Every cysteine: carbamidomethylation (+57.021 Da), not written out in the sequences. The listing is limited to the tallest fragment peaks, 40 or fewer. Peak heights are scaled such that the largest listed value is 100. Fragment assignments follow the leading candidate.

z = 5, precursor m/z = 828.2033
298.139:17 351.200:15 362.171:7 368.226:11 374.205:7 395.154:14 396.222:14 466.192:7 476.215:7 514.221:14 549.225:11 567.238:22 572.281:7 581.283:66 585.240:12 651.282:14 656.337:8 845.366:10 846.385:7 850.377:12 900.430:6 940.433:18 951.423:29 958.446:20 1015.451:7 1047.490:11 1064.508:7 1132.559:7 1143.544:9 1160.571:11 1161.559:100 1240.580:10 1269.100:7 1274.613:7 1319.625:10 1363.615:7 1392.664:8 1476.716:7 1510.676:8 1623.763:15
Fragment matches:
- y4, 514.221
- y5, 651.282
- y7, 850.377
- y8, 951.423
- y8(2+), 476.215
- y9, 1064.508
- y10, 1161.559
- y10(2+), 581.283
- y24(2+), 1392.664
- b8, 845.366
- b9, 958.446
- b12, 1240.580
- y9-NH3, 1047.490
- y10-H2O, 1143.544
- y10-H2O(2+), 572.281
- y13-H2O, 1476.716
- b4-H2O, 395.154
- b5-H2O, 466.192
- b6-H2O, 567.238
- b9-H2O, 940.433
- PEA internal, 298.139
- TPY internal, 362.171
- PYL internal, 374.205
- LPNA internal, 396.222
- PYLPNA internal, 656.337
Best match: EGPEATPYLPNAIFTTNPFVRPDDYGIPITAQHHDDK
Confidence in the match: 0.90
Molecular formula: C187H274N48O59; Mass error: -2.8 ppm; Matched intensity: 76%; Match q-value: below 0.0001; Source protein: Putative Nitrite oxidoreductase, alpha subunit (NITMOv2_4538, A0A0K2GJY5); Species: Nitrospira moscoviensis; Measured neutral mass: 4135.980 Da; Residues whose order the peaks leave open: E1-Y8, P10-A12, F14-I27, A31-Q32, H34-K37

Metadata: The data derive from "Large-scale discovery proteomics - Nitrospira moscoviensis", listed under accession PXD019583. The sample material stems from Nitrospira moscoviensis. The sample: run type: fraction series; strain: M-1; genome: NZ_CP011801.1; material: cells; medium: NOB mineral salts medium with nitrite; setting: membrane bioreactor, steady state; extract: soluble protein fraction, high pH reversed-phase fractionated; fraction: high pH fraction 6. Digestion of the proteins employed trypsin. Data acquired on Q Exactive.